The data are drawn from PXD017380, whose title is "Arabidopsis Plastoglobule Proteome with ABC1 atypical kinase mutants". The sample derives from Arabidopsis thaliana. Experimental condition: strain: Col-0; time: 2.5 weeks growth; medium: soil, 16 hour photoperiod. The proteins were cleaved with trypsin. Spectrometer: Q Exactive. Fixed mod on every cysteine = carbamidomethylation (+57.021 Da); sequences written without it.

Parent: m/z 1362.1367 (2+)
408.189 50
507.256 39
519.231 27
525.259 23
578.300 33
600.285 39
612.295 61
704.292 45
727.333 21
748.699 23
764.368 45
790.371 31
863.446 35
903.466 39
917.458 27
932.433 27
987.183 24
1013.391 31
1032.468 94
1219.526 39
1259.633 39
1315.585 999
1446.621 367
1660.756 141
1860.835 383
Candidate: QVEPYFVAETIMPGETGFDSYGASK
Probability correct: 0.90
Other possibilities: none
Precursor error: +4.3 ppm; Intensity explained: 86%; Bond coverage: 9 of 24; Observed mass: 2722.259 Da; Order taken from the database: Q1-F6, A8-E9, T10-I11, P13-E15, T16-F18, Y21-K25
Fragment matches: 525.259 y5 | 612.295 y6 +S | 727.333 y7 +D | 1032.468 y10 +TGF | 1315.585 y13 +PGE | 1446.621 y14 +M | 1660.756 y16 +TI | 1860.835 y18 +AE | 764.368 b6 | 863.446 b7 +V | 507.256 y5-H2O | 917.458 b8-NH3 | 1259.633 b11-H2O | 578.300 internal PYFVA